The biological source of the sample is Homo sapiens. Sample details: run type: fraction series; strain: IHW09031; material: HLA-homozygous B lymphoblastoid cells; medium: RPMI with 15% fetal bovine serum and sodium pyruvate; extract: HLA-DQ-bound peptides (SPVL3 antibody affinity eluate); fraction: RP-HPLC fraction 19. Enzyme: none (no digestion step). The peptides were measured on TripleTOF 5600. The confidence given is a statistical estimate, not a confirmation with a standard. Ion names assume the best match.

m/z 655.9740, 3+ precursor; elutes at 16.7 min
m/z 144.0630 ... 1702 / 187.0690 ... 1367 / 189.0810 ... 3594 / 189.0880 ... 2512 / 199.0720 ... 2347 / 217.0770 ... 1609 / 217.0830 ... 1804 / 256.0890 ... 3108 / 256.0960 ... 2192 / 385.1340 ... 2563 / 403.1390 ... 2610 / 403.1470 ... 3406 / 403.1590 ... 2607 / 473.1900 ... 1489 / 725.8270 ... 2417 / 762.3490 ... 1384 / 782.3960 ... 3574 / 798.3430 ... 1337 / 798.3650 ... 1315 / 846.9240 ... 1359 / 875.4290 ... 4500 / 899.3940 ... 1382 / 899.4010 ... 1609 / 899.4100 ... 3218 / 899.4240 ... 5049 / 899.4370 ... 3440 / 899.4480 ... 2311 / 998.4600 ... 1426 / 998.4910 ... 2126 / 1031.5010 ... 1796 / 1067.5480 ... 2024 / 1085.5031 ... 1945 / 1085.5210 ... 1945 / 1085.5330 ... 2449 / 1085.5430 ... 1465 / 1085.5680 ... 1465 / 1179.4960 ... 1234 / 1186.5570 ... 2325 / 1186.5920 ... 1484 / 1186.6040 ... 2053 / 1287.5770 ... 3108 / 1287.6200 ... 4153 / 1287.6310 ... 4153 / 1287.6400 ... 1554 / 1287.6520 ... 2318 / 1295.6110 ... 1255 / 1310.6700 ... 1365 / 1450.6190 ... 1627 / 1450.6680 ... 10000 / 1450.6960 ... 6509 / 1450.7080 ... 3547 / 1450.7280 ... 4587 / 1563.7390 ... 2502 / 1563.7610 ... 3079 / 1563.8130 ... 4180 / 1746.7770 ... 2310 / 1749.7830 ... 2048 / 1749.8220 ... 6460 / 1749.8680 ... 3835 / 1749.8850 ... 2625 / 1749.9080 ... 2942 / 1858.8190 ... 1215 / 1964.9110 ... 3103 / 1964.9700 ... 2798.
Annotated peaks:
798.3650	y6
899.4240	y7
998.4910	y8
1085.5210	y9
1186.5570	y10
1287.6200	y11
1450.6680	y12
725.8270	y12(2+)
1563.7610	y13
782.3960	y13(2+)
846.9240	y14(2+)
1749.8220	y15
875.4290	y15(2+)
217.0830	b2
403.1470	b4
199.0720	b2-18
256.0960	b3-18
385.1340	b4-18
762.3490	b7-18
189.0880	a2
Putative IDs: {"DTGEIYTTSVTLDREEH": "very high, 99%"}
Modified residues: none; Matched intensity: 38%; Bonds covered: 10 of 16; Source protein: Desmoglein-2 (DSG2, Q14126); Position in protein: 216-232; Measured neutral mass: 1964.900 Da; Order not shown by the fragments: D1-T2, L12-H17